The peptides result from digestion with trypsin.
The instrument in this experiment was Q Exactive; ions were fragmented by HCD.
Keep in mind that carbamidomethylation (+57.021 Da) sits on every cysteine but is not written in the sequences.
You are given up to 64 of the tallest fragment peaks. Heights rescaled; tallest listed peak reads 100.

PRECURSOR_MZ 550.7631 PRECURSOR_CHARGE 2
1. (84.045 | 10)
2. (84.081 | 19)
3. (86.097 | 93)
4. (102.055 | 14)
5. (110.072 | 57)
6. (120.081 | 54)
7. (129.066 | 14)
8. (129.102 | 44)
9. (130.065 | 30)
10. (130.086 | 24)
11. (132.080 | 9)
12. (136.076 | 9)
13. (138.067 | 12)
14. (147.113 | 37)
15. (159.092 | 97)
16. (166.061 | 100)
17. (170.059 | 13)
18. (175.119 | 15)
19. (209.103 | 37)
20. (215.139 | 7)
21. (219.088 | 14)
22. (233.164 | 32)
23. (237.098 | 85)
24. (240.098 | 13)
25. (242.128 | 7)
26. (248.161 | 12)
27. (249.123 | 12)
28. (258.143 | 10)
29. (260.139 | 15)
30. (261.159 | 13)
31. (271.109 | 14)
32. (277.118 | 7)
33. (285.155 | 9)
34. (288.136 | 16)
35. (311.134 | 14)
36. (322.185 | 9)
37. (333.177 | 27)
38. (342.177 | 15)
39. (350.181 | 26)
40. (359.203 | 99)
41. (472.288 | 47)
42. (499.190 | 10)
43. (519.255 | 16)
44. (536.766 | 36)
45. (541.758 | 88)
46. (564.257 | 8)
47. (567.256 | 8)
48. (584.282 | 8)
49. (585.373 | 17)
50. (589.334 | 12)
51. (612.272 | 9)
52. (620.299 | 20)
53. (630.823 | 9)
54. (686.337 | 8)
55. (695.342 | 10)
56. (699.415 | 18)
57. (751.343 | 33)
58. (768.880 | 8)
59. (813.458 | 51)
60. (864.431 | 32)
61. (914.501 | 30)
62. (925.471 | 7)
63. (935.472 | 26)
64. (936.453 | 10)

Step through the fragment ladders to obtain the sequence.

Precursor: m/z 550.7631; charge: 2+; neutral mass: 1099.512 Da.

Reading from the C-terminal end, the y series starts at water plus a proton (19.018):
y1 147.113: +128.095 = K
y(n) 333.177: +186.064 = a gap that could be W, or A + D, or E + G
y(n) 519.255: +186.078 = W
y(n) 620.299: +101.044 = T
y(n) 751.343: +131.044 = M
y(n) 864.431: +113.088 = L/I
y(n) 935.472: +71.041 = A
The last y ion falls 165.05 short of MH+, which corresponds to H with the terminal +27.99

The b-ion series, read from the N-terminus, with a start of 1.007 (one proton):
b1 166.061: +165.054 = H with the terminal +27.99
b2 237.098: +71.037 = A
b3 350.181: +113.083 = L/I

What the steps support is (fo)-HALMTW<gap 186.064>K; they leave the rest open. Leu and Ile weigh the same, so both are written L.

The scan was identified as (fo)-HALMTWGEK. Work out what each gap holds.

GE weighs 186.064, for the gap of 186.064.
The peptide's calculated mass is 1099.512 Da.

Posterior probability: 90%
Peak labels: imm E-H2O at 84.045 | imm K-NH3 at 84.081 | imm L/I at 86.097 | imm E at 102.055 | imm H at 110.072 | y1-H2O at 129.102 | y1-NH3 at 130.086 | a1 at 138.067 | y1 at 147.113 | imm W at 159.092 | b1 at 166.061 | a2 at 209.103 | b2-H2O at 219.088 | b2 at 237.098 | y2-H2O at 258.143 | int. TW-CO at 260.139 | int. TW at 288.136 | a3 at 322.185 | y3 at 333.177 | b3 at 350.181 | y4 at 519.255 | prec-H2O^2 at 541.758 | b5-H2O at 564.257 | y5 at 620.299 | y6 at 751.343 | y7 at 864.431 | y8 at 935.472